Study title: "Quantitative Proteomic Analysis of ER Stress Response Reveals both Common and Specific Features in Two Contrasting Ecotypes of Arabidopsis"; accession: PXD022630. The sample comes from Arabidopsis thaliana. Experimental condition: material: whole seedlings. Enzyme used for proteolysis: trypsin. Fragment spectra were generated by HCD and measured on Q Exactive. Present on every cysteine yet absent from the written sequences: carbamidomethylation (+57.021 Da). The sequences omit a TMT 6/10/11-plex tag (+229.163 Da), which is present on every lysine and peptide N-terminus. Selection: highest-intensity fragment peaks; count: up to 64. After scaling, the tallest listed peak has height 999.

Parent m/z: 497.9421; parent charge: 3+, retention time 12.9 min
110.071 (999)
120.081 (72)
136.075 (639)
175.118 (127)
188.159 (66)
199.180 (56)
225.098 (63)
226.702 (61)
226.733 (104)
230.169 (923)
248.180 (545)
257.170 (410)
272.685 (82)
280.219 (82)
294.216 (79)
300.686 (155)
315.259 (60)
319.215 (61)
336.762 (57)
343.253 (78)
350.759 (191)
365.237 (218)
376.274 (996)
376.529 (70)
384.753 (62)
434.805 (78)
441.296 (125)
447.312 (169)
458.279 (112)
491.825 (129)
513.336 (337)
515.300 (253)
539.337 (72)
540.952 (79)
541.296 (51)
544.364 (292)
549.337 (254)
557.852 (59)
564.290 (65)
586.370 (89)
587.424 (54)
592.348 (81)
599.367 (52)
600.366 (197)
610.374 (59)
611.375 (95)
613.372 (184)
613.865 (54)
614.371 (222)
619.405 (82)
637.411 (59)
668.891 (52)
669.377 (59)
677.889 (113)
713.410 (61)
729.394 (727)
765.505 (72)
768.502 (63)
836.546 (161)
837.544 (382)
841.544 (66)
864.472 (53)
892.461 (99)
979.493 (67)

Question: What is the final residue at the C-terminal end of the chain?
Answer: That is lysine (K).

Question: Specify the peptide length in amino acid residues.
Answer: Number of residues: 9.

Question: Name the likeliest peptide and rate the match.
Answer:
1. IN(deam)GVDYSHK 0.99

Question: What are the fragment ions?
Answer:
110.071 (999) imm H
120.081 (72) none
136.075 (639) imm Y
175.118 (127) none
188.159 (66) none
199.180 (56) none
225.098 (63) internal-SH
226.702 (61) none
226.733 (104) none
230.169 (923) whole tag
248.180 (545) none
257.170 (410) y2++
272.685 (82) none
280.219 (82) none
294.216 (79) none
300.686 (155) y3++
315.259 (60) a1+
319.215 (61) none
336.762 (57) none
343.253 (78) b1+
350.759 (191) none
365.237 (218) none
376.274 (996) y1+
376.529 (70) none
384.753 (62) none
434.805 (78) none
441.296 (125) none
447.312 (169) none
458.279 (112) b2+
491.825 (129) none
513.336 (337) y2+
515.300 (253) b3+
539.337 (72) none
540.952 (79) none
541.296 (51) none
544.364 (292) none
549.337 (254) none
557.852 (59) none
564.290 (65) none
586.370 (89) a4+
587.424 (54) none
592.348 (81) none
599.367 (52) none
600.366 (197) y3+
610.374 (59) none
611.375 (95) none
613.372 (184) none
613.865 (54) none
614.371 (222) b4+
619.405 (82) none
637.411 (59) none
668.891 (52) none
669.377 (59) none
677.889 (113) none
713.410 (61) none
729.394 (727) b5+
765.505 (72) none
768.502 (63) none
836.546 (161) none
837.544 (382) none
841.544 (66) none
864.472 (53) a6+
892.461 (99) b6+
979.493 (67) b7+

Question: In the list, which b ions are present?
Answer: b1, b2, b3, b4, b5, b6 and b7.

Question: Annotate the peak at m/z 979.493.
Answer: The ion b7+ gives the peak at m/z 979.493; it corresponds to the first 7 residues (INGVDYS), charge 1+.

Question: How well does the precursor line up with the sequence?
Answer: The theoretical value, m/z 497.9451, yields a relative error of -6.0 ppm.

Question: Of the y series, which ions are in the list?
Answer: y1, y2 and y3.